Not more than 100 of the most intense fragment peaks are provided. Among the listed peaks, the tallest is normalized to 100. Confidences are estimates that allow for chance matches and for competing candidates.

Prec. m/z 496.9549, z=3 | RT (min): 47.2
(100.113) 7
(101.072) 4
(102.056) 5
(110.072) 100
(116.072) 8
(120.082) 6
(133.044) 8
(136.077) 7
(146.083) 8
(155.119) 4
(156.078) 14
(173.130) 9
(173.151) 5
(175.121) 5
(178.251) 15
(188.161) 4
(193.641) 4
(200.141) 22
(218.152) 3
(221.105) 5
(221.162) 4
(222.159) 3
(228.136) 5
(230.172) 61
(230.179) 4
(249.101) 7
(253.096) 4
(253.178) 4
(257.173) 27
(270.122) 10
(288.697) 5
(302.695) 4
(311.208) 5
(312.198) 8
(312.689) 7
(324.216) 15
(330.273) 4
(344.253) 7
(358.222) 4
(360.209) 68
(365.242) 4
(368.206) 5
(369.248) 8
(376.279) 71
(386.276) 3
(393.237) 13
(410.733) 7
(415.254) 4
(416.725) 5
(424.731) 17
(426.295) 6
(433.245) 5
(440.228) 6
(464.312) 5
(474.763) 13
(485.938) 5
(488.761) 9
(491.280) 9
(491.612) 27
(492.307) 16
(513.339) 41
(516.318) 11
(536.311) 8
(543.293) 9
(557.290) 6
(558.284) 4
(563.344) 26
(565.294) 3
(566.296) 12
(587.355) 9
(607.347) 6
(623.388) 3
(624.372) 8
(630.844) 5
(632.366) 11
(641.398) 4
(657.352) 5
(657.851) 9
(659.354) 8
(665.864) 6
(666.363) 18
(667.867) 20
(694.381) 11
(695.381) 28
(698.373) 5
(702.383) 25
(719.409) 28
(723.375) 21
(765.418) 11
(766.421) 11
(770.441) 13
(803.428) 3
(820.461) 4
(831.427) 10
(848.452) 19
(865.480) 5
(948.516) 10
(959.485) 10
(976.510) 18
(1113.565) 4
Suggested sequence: (+229.16)-RFADEQHK(+229.16) - very high, 99%
Modified residues: a TMT 6/10/11-plex tag on the N-terminus and a TMT 6/10/11-plex tag on K8
Elemental formula: C60[13C]8H107N17[15N]2O18
Monoisotopic mass: 1487.8251 Da
Precursor mass error: +11.9 ppm
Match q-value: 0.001
Protein: UPF0122 protein Dhaf_3762 (Dhaf_3762, B8FRL8)
Residues: 73-80
Protein's organism: Desulfitobacterium hafniense
Observed mass: 1487.843 Da
Order not shown by the fragments: F2-A3
Assigned peaks: 101.07 Imm-Q, 102.06 Imm-E, 110.07 Imm-H, 120.08 Imm-F, 193.64 b(1)^2, 230.17 cleaved tag, 257.17 y(2)^2, 302.70 b(3)^2, 312.69 y(3)-NH3^2, 360.21 b(4)^2, 376.28 y(1), 386.28 b(1), 424.73 b(5)^2, 488.76 b(6)^2, 491.28 prec-NH3^3, 513.34 y(2), 516.32 b(2)-NH3, 543.29 y(7)-H2O^2, 557.29 b(7)^2, 587.36 b(3)-NH3, 623.39 y(3)-H2O, 624.37 y(3)-NH3, 641.40 y(3), 702.38 b(4)-NH3, 719.41 b(4), 770.44 y(4), 820.46 a(5), 831.43 b(5)-NH3, 848.45 b(5), 948.52 a(6), 959.49 b(6)-NH3, 976.51 b(6), 1113.57 b(7)

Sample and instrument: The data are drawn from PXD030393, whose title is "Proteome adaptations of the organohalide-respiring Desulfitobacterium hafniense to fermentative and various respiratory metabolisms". The sample was prepared from Desulfitobacterium hafniense DCB-2. Proteins were subjected to digestion with trypsin. Note that the data were acquired on Orbitrap Fusion Lumos with HCD fragmentation.